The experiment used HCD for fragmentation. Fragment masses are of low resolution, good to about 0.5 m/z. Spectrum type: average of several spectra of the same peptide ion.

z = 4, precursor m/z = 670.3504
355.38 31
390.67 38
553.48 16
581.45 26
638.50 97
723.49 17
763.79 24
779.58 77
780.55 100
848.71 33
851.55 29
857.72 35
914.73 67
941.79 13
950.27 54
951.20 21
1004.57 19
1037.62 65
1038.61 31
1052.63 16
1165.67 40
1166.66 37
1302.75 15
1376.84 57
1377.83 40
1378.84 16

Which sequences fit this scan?
ERPVVGAAAADQHPLNSWGPHDLIK
Chance of being right: 0.99

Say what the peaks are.
779.58 y7
1052.63 y9
1166.66 y10
1376.84 y12
914.73 y16 2+
950.27 y17 2+
581.45 b5
638.50 b6
780.55 b8
851.55 b9
1037.62 b11
1165.67 b12
1302.75 b13
857.72 b17 2+
848.71 b17-H2O 2+
553.48 a5
390.67 b8 2+ or y7 2+
763.79 b22-H2O 3+ or b22-NH3 3+
941.79 b18-H2O 2+ or y17-NH3 2+
1038.61 b11 isotope
1377.83 y12 isotope

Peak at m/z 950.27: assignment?
That peak, m/z 950.27, is y17 2+: the last 17 residues (AADQHPLNSWGPHDLIK), charge 2+.

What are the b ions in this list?
b5, b6, b8, b9, b11, b12, b13 and b17.

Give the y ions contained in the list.
y7, y9, y10, y12, y16 and y17.